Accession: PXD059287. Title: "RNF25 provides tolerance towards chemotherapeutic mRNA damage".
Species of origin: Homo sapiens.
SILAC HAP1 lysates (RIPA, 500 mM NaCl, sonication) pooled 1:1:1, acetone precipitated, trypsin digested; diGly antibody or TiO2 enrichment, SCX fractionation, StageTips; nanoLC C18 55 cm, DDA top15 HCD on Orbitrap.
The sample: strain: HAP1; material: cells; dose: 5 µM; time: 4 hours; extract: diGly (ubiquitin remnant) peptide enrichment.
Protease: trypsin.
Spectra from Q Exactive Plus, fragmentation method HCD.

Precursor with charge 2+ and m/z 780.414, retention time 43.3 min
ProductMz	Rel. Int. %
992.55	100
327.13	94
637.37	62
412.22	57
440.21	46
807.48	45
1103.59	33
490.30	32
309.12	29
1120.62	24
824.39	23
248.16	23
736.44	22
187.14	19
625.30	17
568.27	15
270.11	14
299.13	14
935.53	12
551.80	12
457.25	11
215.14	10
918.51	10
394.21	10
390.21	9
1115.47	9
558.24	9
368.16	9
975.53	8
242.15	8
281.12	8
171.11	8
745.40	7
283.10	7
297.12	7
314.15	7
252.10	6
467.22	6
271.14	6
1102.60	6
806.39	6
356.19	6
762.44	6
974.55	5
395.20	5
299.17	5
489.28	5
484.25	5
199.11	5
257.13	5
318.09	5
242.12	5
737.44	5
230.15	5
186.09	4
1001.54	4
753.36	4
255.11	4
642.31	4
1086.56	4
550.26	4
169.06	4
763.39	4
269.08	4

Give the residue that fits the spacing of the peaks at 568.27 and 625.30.
They sit 57.03 apart, and that matches glycine (G) (residue mass 57.02).

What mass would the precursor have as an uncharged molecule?
(m/z − 1.00728) × 2 = 1558.813 Da.

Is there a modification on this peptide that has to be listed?
Yes; cyclisation to pyroglutamate on the N-terminus and a diglycine remnant of ubiquitin on K12.

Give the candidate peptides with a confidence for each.
[Gln->pyro-Glu]-QGTGLQGQAVFK[GG]TK
Confidence in the match: near certain

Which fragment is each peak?
mz,ion
169.06,b2
171.11,GL internal
186.09,QG internal
230.15,y2-H2O
242.12,a3
242.15,LQ internal
248.16,y2
252.10,b3-H2O
257.13,GQA internal
270.11,b3
299.13,a4
299.17,GLQ internal
309.12,b4-H2O
314.15,QGQ internal
327.13,b4
356.19,GLQG internal
390.21,FK[GG] internal
412.22,a5
440.21,b5
489.28,VFK[GG] internal
490.30,y3
550.26,b6-H2O
551.80,y9-H2O++
568.27,b6
625.30,b7
637.37,y4
736.44,y5
753.36,b8
806.39,b9-H2O
807.48,y6
824.39,b9
918.51,y7-NH3
935.53,y7
974.55,y8-H2O
975.53,y8-NH3
992.55,y8
1102.60,y9-H2O
1103.59,y9-NH3
1120.62,y9

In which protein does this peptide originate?
RNA polymerase-associated protein LEO1 (LEO1, Q8WVC0), residues 475 to 488.

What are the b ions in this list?
b2, b3, b4, b5, b6, b7, b8 and b9.